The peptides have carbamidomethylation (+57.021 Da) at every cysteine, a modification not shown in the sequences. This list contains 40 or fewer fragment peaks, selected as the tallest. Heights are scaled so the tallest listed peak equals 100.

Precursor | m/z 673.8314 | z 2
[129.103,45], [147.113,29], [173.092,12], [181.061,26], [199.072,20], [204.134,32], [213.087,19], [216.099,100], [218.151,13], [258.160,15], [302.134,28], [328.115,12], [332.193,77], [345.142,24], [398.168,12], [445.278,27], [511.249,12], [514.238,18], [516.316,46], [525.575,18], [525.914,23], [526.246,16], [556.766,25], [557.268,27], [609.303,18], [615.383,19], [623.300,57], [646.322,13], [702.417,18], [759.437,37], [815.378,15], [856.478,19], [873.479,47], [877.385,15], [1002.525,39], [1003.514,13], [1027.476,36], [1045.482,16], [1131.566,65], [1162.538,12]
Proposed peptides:
1) SQEENGSVAIGAGK (99%)
Modifications: none; Calculated mass: 1345.6474 Da; Explained intensity: 57%; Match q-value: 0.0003; From protein: pancreatic elastase II (ela2l, Q7SZ51); Organism: Danio rerio; Peptide ends: one end was not made by the enzyme; Residues the ladder does not order: S1-Q2, G11-A12
Labelled peaks: {"216.099": "b2", "332.193": "y4", "1131.566": "y12", "873.479": "y10", "516.316": "y6", "129.103": "y1-H2O", "1002.525": "y11", "759.437": "y9", "204.134": "y2", "147.113": "y1", "445.278": "y5", "345.142": "b3", "199.072": "b2-NH3", "615.383": "y7", "702.417": "y8", "328.115": "b3-NH3"}

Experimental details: Sample source (organism): Danio rerio. Conditions of this sample: material: gastrointestinal tract. The peptides come from proteins digested with trypsin. Fragmentation by HCD; spectra measured on Q Exactive HF.